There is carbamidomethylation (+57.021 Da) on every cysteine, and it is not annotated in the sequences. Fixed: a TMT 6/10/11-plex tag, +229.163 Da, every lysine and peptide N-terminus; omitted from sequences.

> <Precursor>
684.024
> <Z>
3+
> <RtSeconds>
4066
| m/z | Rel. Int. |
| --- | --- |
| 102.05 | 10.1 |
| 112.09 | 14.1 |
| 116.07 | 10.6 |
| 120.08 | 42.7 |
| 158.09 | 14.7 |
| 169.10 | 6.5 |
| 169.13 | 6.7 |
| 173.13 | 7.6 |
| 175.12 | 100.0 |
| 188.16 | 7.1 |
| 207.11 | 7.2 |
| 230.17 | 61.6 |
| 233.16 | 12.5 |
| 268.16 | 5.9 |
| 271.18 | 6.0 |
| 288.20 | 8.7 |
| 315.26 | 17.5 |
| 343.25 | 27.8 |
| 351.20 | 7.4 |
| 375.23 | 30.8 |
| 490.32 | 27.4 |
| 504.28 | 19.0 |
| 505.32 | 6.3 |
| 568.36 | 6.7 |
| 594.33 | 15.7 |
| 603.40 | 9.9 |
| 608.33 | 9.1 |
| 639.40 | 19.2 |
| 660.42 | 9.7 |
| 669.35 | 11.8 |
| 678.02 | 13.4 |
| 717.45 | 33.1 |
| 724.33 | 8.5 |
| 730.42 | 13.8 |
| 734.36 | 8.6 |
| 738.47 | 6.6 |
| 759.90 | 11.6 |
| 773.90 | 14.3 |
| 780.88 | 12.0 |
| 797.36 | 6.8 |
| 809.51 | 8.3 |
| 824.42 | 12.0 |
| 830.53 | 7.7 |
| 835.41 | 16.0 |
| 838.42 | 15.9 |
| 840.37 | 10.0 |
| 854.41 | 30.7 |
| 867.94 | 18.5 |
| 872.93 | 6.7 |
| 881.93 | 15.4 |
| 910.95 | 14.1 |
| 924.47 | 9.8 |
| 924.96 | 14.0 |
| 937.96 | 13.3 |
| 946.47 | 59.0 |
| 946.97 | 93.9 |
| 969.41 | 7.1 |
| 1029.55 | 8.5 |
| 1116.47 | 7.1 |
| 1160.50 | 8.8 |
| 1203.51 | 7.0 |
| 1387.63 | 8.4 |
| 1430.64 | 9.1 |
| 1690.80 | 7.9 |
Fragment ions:
m/z 175.12: y1 +R
m/z 288.20: y2 +L
m/z 375.23: y3 +S
m/z 504.28: y4 +E
m/z 734.36: y6 +TE
m/z 835.41: y7 +T
m/z 724.33: y13(2+)
m/z 780.88: y14(2+) +I
m/z 854.41: y15(2+) +F
m/z 343.25: b1 +L
m/z 490.32: b2 +F
m/z 603.40: b3 +I
m/z 660.42: b4 +G
m/z 717.45: b5 +G
m/z 830.53: b6 +L
m/z 158.09: y1-NH3
m/z 271.18: y2-NH3
m/z 969.41: y8-NH3
m/z 1116.47: y9-NH3
m/z 1203.51: y10-NH3
m/z 1430.64: y13-NH3
m/z 315.26: a1
m/z 678.02: parent-H2O(3+)
m/z 102.05: Imm-E
m/z 112.09: Imm-R-NH3
m/z 120.08: Imm-F
m/z 230.17: whole tag
Ranking: {"LFIGGLSFETTEESLR + a sodium ion in place of a proton (+21.982 Da) (site open)": "probable"}
Source protein: Heterogeneous nuclear ribonucleoproteins A2/B1 (HNRNPA2B1, P22626)
Measured neutral mass: 2049.050 Da

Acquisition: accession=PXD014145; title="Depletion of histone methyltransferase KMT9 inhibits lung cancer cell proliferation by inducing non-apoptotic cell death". This one is from Homo sapiens. Conditions of this sample: strain: A549; material: cells; time: 3 days after transfection; medium: DMEM with 10% fetal calf serum; mixed conditions: siControl and siKMT9alpha knock-down, 4 replicates each. Cleaved with trypsin. Mass spectrometer: Q Exactive. Fragmentation method: HCD.